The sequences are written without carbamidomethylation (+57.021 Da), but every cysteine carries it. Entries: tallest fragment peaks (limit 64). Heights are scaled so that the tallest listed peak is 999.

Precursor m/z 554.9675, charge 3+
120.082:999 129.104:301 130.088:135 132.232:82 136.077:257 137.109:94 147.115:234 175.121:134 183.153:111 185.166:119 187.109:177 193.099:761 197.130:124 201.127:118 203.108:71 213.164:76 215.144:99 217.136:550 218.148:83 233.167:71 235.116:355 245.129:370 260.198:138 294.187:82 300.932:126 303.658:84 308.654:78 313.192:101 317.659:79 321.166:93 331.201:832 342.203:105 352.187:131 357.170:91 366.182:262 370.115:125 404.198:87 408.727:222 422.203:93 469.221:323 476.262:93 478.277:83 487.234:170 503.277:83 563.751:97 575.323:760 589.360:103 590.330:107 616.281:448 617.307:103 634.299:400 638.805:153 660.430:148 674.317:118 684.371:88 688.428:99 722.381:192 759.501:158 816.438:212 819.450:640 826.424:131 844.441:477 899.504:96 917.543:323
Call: ESNRFPLPFPFPSK, 99%
Error: +14.5 ppm; Explained intensity: 51%; Bonds covered: 8 of 13; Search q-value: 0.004; Organism: Homo sapiens; Order taken from the database: E1-R4, P8-F9, P12-S13
Identified fragments: [(120.082, "imm(F)"), (129.104, "y1-H2O"), (130.088, "y1-NH3"), (147.115, "y1"), (235.116, "b4-H2O 2+"), (308.654, "b5-H2O 2+"), (313.192, "y3-H2O"), (317.659, "b5 2+"), (331.201, "y3"), (357.170, "b6-H2O 2+"), (366.182, "b6 2+"), (469.221, "b4-H2O"), (478.277, "y4"), (487.234, "b4"), (575.323, "y5"), (616.281, "b5-H2O"), (634.299, "b5"), (819.450, "y7"), (826.424, "b7-H2O"), (844.441, "b7")]

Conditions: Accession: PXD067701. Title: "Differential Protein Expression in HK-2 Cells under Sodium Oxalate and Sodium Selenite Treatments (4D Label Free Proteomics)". Biological source: Homo sapiens. The sample: strain: HK-2; material: cells. Proteins were cut into peptides with trypsin. The spectra come from Q Exactive, and fragmentation was by HCD.